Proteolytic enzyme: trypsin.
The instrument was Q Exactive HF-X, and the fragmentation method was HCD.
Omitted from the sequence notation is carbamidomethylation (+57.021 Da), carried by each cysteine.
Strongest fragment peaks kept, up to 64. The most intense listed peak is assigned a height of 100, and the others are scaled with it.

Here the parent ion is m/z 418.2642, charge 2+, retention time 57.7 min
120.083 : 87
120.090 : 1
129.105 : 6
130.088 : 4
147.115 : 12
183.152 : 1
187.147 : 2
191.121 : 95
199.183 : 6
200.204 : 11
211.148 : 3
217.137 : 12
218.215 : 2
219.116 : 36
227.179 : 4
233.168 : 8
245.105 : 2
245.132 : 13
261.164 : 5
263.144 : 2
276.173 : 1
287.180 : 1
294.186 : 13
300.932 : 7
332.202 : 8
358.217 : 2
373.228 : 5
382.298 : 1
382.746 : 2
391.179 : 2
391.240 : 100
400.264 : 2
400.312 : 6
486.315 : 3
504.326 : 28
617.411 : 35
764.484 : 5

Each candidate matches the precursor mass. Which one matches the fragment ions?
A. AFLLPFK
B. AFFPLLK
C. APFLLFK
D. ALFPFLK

AFLLPFK, choice A. Count the b and y ions that match: 9 for A, 5 for B, 4 for C and 5 for D.

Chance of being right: 99%
Peak identities: 391.240 y3, 191.121 a2, 120.083 Imm-F, 219.116 b2, 617.411 y5, 504.326 y4, 294.186 y2, 245.132 internal-PF, 147.115 y1, 217.137 internal-PF-CO, 233.168 internal-FL-CO, 332.202 b3, 199.183 internal-LL-CO, 129.105 y1-H2O, 764.484 y6, 261.164 internal-FL, 373.228 y3-H2O, 227.179 internal-LL, 130.088 y1-NH3, 211.148 internal-LP, 486.315 y4-H2O, 358.217 internal-LPF, 382.746 y6++, 183.152 internal-LP-CO, 276.173 y2-H2O